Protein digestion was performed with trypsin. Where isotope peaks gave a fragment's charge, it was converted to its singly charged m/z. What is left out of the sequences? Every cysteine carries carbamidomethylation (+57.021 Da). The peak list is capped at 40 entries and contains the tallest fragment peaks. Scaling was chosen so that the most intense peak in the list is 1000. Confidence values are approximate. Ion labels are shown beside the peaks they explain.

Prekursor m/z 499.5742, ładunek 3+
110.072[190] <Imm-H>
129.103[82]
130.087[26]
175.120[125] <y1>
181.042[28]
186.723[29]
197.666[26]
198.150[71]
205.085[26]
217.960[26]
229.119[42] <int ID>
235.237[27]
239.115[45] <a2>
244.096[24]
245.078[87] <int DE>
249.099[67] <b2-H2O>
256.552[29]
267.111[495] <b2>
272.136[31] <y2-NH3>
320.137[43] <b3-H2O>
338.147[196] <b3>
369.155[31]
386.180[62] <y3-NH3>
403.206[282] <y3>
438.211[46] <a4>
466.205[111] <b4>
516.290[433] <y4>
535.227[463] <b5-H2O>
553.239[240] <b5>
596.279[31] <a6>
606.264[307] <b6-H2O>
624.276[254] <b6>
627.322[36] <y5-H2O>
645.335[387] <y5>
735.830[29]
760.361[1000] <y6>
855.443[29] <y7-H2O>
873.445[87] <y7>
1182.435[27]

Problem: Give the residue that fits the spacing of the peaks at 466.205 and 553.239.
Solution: The spacing of 87.034 matches serine (S), whose residue mass is 87.032.

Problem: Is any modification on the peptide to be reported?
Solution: No, none to report.

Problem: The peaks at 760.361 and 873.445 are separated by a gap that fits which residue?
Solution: Taking the difference yields 113.084, in agreement with leucine or isoleucine (L/I), residue mass 113.084.

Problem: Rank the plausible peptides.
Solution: HEAQSAIDELNNR [0.99]